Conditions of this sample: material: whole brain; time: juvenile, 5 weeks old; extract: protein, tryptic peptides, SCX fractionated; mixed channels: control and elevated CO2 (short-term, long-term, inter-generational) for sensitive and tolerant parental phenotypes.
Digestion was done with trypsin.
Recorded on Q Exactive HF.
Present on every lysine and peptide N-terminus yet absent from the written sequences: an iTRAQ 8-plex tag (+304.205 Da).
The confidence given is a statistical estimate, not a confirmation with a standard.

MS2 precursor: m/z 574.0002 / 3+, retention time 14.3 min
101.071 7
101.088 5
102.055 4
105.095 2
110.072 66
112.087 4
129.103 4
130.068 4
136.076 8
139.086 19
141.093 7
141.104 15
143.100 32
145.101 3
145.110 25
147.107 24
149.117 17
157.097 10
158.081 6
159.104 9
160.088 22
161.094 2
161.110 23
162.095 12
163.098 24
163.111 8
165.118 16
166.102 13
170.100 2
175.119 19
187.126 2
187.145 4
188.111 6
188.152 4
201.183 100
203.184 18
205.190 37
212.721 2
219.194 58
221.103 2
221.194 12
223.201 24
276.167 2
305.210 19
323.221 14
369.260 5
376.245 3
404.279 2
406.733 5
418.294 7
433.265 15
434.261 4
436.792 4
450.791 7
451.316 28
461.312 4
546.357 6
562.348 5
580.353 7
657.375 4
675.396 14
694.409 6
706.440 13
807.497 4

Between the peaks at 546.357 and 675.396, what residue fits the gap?
For a gap of 129.039, the match is glutamate (E), with residue mass 129.043.

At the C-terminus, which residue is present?
K = lysine.

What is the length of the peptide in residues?
9 residues long.

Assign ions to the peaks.
451.316,y1
580.353,y2
694.409,y3
807.497,y4
433.265,b1
546.357,b2
675.396,b3
406.733,b4^2+
562.348,y2-H2O
657.375,b3-H2O
101.071,imm(Q)
102.055,imm(E)
110.072,imm(H)
305.210,intact tag

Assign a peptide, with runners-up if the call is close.
QIEHTLNEK
Probability: 0.99

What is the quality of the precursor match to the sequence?
A theoretical m/z of 573.9998 puts the error at +0.6 ppm.

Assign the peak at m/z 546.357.
m/z: 546.357 | Ion: b2 | Description: the first 2 residues (QI), charge 1+

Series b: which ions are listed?
b1, b2, b3 and b4.

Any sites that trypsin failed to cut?
No site was missed.